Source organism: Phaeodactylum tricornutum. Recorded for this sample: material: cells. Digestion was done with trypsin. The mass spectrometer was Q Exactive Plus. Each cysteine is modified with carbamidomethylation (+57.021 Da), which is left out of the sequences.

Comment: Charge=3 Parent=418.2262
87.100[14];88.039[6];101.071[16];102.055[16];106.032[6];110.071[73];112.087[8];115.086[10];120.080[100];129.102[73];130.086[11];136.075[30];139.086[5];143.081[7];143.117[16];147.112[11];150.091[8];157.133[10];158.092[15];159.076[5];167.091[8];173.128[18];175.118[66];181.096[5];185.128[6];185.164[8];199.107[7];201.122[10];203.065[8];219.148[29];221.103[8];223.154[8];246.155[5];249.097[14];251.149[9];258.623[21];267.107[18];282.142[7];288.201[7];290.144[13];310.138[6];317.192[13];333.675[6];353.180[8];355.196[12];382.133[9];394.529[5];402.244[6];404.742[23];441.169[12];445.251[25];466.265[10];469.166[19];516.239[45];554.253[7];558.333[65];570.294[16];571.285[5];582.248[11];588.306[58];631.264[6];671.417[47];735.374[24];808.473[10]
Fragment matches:
175.118,y_1
246.155,y_2
317.192,y_3
445.251,y_4
558.333,y_5
671.417,y_6
808.473,y_7
404.742,y_7++
570.294,y_10++
201.122,b_2
582.248,b_5
158.092,y_1-NH3
173.128,a_2
554.253,a_5
382.133,internal DEH
469.166,internal SDEH
88.039,D immonium
101.071,Q immonium
102.055,E immonium
110.071,H immonium
112.087,R-NH3 immonium
Candidate peptides:
1. LSDEHLLQAAR [very high]
Chemical formula: C53H89N17O18
Theoretical neutral mass: 1251.6571 Da
Intensity explained: 41%
Backbone bonds with an ion: 9 of 10
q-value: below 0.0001
Organism: Phaeodactylum tricornutum
Stretches of unproven order: D3-E4